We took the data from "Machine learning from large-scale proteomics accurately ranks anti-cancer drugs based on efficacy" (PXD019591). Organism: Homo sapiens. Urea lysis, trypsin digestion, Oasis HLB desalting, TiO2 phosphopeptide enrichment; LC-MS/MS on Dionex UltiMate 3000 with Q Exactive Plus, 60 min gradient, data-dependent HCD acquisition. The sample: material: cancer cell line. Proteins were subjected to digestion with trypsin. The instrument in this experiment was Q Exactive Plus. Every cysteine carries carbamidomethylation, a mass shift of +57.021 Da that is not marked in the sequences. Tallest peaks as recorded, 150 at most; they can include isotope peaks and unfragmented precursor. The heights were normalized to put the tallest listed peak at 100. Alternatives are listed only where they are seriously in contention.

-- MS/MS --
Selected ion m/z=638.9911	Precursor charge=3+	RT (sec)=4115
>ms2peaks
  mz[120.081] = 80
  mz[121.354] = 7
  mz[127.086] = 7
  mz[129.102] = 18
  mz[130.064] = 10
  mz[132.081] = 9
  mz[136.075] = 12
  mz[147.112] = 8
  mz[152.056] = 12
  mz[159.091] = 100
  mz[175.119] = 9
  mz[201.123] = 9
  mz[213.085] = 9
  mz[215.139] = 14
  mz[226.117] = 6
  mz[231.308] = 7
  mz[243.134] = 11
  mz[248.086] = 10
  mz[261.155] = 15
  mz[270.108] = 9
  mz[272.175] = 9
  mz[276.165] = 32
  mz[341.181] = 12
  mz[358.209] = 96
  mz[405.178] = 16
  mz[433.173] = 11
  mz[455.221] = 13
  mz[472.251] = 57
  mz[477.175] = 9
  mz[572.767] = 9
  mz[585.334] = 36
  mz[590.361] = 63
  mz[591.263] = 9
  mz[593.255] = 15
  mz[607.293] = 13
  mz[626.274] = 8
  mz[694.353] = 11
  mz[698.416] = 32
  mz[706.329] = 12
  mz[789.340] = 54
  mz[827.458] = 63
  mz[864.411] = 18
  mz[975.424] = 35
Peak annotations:
129.102 y1-H2O+
136.075 imm(Y)
147.112 y1+
159.091 imm(W)
213.085 internal-DP
215.139 internal-IE-CO
243.134 internal-IE
261.155 y2+
270.108 internal-PDG
341.181 y3-NH3+
358.209 y3+
433.173 internal-PDGY
455.221 y4-NH3+
472.251 y4+
585.334 y5+
626.274 b6+
698.416 y6+
789.340 b7+
827.458 y7+
975.424 b8+
Best match: IQDPDGYWIEILNPNK
Certainty: 99%
Modifications: none; Molecular formula: C88H131N21O27; Monoisotopic mass: 1913.9523 Da; Mass error: -0.4 ppm; Matched intensity: 62%; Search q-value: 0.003; Protein: Lactoylglutathione lyase (GLO1, Q04760); Order not shown by the fragments: I1-G6